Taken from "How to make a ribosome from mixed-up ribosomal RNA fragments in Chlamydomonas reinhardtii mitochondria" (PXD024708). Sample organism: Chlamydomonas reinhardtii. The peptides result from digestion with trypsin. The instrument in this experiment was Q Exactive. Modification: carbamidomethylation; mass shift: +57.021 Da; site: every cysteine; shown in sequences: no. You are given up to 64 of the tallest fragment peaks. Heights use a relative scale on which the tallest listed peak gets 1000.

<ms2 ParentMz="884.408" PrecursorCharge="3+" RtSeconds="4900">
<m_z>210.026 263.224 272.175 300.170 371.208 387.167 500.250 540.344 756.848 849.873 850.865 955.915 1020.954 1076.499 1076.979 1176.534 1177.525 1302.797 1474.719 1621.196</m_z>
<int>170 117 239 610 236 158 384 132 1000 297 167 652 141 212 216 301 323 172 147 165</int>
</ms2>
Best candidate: IWAELQPDADPHGRDEEGGASTSGR
Confidence: good, 90%
PTMs: none
Molecular formula: C110H167N35O42
Theoretical neutral mass: 2650.2008 Da
Share of listed intensity explained: 70%
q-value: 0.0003
Organism: Chlamydomonas reinhardtii
Precursor neutral mass: 2650.202 Da
Stretches of unproven order: I1-W2, L5-Q6, P7-D8, A9-D10, P11-R25
Peak identities:
a_2 272.175
b_2 300.170
b_3 371.208
int(WAE) 387.167
b_4 500.250
y_15(2+) 756.848
y_17(2+) 849.873
y_19(2+) 955.915
y_21(2+) 1076.499
y_23(2+) 1176.534